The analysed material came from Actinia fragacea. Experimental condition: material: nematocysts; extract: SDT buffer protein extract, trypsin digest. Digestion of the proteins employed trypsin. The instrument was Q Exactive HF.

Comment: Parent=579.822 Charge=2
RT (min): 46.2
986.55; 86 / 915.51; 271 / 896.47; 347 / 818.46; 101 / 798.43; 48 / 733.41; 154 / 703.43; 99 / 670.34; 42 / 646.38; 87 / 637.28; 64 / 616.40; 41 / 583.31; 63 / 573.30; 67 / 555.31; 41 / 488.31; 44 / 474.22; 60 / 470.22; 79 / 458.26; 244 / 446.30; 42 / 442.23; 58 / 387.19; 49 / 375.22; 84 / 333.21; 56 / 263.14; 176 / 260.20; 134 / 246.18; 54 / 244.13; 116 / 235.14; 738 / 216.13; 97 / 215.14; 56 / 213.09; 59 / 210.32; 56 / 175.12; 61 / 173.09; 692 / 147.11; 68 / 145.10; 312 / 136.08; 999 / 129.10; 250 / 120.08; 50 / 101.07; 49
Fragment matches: a2+ at 145.10; b2+ at 173.09; a3+ at 216.13; b3+ at 244.13; y2+ at 246.18; y3+ at 333.21; y4+ at 446.30; y9++ at 458.26; int(PDSGL) at 470.22; int(PDSGLL) at 583.31; y6+ at 616.40; y7+ at 703.43; y8+ at 818.46; y9+ at 915.51; y10+ at 986.55
Top candidate: TAAPDSGLLSKV [99%]
Mods: none
Molecular formula: C50H87N13O18
Calculated mass: 1157.6292 Da
Share of listed intensity explained: 38%
Backbone bonds with an ion: 8 of 11
From protein: Isochorismatase domain-containing protein 1-like (LOC116298467, A0A6P8I4K3)
Precursor neutral mass: 1157.629 Da
Residues whose order the peaks leave open: T1-A2, G7-L8, K11-V12